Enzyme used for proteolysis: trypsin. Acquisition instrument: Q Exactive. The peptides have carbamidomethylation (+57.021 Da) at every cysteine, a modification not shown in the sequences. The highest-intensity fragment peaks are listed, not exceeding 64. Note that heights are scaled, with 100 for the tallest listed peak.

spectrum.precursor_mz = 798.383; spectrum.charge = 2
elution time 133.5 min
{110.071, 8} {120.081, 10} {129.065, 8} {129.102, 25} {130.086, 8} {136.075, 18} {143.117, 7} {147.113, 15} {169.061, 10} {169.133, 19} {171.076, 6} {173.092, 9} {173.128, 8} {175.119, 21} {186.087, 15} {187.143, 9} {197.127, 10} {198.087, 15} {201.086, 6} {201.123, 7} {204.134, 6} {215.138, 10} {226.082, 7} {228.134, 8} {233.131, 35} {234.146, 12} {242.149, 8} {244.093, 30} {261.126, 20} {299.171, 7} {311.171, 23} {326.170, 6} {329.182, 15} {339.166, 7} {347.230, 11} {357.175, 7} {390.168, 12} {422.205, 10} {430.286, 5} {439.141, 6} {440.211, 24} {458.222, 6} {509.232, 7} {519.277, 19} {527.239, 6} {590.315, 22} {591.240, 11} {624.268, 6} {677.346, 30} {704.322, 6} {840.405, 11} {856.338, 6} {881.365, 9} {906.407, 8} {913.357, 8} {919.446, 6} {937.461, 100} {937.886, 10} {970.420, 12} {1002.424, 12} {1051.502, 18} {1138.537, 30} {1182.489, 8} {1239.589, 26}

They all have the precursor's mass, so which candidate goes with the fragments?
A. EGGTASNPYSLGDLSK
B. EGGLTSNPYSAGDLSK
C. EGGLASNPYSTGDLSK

Answer: B
How many b and y ions match? 5 for A, 14 for B and 7 for C.

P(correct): 99%
Fragment assignments:
- 129.07: int AG
- 129.10: y1-H2O
- 130.09: y1-NH3
- 136.08: immonium Y
- 147.11: y1
- 169.06: b2-H2O
- 173.13: int LS-CO
- 187.14: int LT-CO
- 197.13: int LT-H2O
- 201.12: int LS
- 215.14: int LT
- 226.08: b3-H2O
- 228.13: int GGL
- 234.15: y2
- 244.09: b3
- 329.18: a4
- 339.17: b4-H2O
- 347.23: y3
- 357.18: b4
- 440.21: b5-H2O
- 458.22: b5
- 519.28: y5
- 527.24: b6-H2O
- 590.32: y6
- 591.24: int PYSAGD
- 677.35: y7
- 840.41: y8
- 919.45: y9-H2O
- 937.46: y9
- 1051.50: y10
- 1138.54: y11
- 1239.59: y12